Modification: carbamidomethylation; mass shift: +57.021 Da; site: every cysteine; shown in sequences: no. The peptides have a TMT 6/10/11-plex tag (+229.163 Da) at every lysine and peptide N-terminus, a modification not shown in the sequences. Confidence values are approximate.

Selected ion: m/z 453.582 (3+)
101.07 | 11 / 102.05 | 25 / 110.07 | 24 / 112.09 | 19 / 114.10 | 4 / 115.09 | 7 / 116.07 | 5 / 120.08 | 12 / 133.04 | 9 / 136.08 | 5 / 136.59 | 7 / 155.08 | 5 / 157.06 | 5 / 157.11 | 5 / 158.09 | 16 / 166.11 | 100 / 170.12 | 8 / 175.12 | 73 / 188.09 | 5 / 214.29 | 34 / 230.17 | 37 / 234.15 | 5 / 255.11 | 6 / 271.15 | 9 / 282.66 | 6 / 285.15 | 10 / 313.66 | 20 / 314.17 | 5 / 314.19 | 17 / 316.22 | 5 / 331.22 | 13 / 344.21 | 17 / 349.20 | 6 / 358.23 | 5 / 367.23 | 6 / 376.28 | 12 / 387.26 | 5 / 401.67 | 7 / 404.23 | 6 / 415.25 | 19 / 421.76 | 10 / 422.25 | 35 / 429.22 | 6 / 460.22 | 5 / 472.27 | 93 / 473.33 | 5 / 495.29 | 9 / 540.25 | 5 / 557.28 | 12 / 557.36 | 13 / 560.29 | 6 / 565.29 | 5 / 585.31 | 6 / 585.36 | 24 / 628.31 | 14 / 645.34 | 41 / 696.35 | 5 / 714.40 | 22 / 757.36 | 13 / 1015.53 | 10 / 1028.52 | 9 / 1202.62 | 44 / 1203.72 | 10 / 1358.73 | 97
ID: NAGIEAQDRR [almost certain]
Calculated mass: 1357.7265 Da
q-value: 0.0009
Species: Homo sapiens
Neutral mass: 1357.724 Da
Identified fragments: Imm-Q 101.07; Imm-E 102.05; Imm-R-NH3 112.09; y1-H2O 157.11; y1-NH3 158.09; y2(2+) 166.11; y1 175.12; cleaved tag 230.17; y2-NH3 314.19; a1 316.22; y2 331.22; b1 344.21; a2 387.26; b2 415.25; y3-NH3 429.22; b3 472.27; y4-NH3 557.28; a4 557.36; b4 585.36; y5-NH3 628.31; y5 645.34; b5 714.40; y6-NH3 757.36; y9 1015.53; b8 1028.52; p 1358.73

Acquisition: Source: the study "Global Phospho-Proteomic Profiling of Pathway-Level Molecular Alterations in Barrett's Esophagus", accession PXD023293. Species: Homo sapiens. The sample: material: esophageal biopsy; multiplexed: Barrett's esophagus, paired adjacent normal and non-Barrett's control biopsies. Enzyme used for proteolysis: trypsin. MS/MS acquired on Q Exactive HF-X. Processing: isotope clusters collapsed and converted to charge 1; other peaks left as measured.